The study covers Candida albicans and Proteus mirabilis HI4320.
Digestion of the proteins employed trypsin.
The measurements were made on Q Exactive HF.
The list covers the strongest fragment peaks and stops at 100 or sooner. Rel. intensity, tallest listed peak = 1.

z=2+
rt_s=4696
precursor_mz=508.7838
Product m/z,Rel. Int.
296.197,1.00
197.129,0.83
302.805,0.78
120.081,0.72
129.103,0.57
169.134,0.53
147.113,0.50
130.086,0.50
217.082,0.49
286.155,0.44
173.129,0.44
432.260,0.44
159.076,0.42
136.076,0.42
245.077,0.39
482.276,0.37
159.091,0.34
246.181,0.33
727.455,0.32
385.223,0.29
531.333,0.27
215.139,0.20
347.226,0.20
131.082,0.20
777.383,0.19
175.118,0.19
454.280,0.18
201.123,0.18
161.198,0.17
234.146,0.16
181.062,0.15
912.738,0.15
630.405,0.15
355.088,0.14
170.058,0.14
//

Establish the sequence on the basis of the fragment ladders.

The neutral mass is 1015.553 Da for the 2+ precursor at m/z 508.7838.

We read the y series from the C-terminus, starting from water plus a proton (19.018):
y1 147.113: +128.095 = K
y2 246.181: +99.068 = V
y3 432.260: +186.079 = W
y4 531.333: +99.073 = V
y5 630.405: +99.072 = V
y6 727.455: +97.050 = P
Delta mass, final y ion to intact peptide (MH+): 289.11 = an unread stretch

Result: [289.11 Da]PVVWVK, incomplete where a mass is shown.

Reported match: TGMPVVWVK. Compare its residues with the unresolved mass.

The gap of 289.11 is TGM, calculated 289.110.
The whole peptide comes to 1015.552 Da, against 1015.553 measured.

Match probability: 99%
Matched peaks:
y1	147.113
y2	246.181
y3	432.260
y4	531.333
y5	630.405
y6	727.455
b2	159.076
y1-H2O	129.103
y1-NH3	130.086
a2	131.082
int. PVV	296.197
int. VVW	385.223
int. PVVW	482.276
W immonium	159.091